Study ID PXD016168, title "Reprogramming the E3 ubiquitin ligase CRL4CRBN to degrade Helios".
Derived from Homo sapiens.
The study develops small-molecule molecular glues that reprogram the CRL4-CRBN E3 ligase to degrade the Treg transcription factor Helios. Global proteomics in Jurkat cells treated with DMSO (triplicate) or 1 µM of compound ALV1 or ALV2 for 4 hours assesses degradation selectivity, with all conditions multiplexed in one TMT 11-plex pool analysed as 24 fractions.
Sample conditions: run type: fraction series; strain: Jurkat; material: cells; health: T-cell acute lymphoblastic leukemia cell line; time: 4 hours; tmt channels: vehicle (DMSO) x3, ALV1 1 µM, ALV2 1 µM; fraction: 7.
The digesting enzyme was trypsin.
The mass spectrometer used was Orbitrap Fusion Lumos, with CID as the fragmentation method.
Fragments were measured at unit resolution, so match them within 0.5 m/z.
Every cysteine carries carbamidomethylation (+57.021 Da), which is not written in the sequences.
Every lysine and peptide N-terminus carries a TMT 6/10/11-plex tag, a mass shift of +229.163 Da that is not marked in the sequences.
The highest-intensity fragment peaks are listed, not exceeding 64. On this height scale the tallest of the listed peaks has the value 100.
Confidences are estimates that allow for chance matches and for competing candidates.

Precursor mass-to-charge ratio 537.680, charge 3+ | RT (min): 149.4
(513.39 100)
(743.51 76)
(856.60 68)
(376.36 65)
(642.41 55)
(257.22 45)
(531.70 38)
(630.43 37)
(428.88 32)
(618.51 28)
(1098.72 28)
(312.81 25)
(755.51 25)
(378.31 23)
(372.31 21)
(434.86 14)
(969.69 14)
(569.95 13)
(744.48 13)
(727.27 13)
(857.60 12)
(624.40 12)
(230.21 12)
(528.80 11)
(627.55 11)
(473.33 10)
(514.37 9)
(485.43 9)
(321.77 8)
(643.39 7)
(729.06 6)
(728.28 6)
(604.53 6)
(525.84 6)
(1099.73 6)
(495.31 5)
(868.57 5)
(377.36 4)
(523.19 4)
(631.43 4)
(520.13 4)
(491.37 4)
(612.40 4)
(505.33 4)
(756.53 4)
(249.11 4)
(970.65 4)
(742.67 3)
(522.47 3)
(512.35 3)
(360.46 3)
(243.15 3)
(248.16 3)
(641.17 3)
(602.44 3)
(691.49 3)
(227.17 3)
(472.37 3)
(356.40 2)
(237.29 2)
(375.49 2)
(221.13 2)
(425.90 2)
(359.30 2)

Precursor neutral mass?
It is 1610.018 Da, since (m/z − 1.00728) × 3 gives that value.

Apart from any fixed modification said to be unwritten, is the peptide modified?
Nope.

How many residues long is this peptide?
It contains 10 residues.

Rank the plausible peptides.
TLSVLLLEHK
Reliability: 0.99

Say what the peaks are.
376.36 y1+, 513.39 y2+, 257.22 y2++, 642.41 y3+, 321.77 y3++, 755.51 y4+, 378.31 y4++, 868.57 y5+, 434.86 y5++, 491.37 y6++, 641.17 y9++, 630.43 b4+, 743.51 b5+, 372.31 b5++, 856.60 b6+, 428.88 b6++, 969.69 b7+, 485.43 b7++, 1098.72 b8+, 618.51 b9++, 359.30 y1-NH3+, 495.31 y2-H2O+, 624.40 y3-H2O+, 612.40 b4-H2O+, 602.44 a4+, 531.70 prec-H2O+++, 377.36 y1+ 13C, 514.37 y2+ 13C, 631.43 b4+ 13C, 643.39 y3+ 13C, 744.48 b5+ 13C, 756.53 y4+ 13C, 857.60 b6+ 13C, 970.65 b7+ 13C, 1099.73 b8+ 13C

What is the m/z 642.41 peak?
The signal at m/z 642.41 is annotated y3+: the last 3 residues (EHK), charge 1+.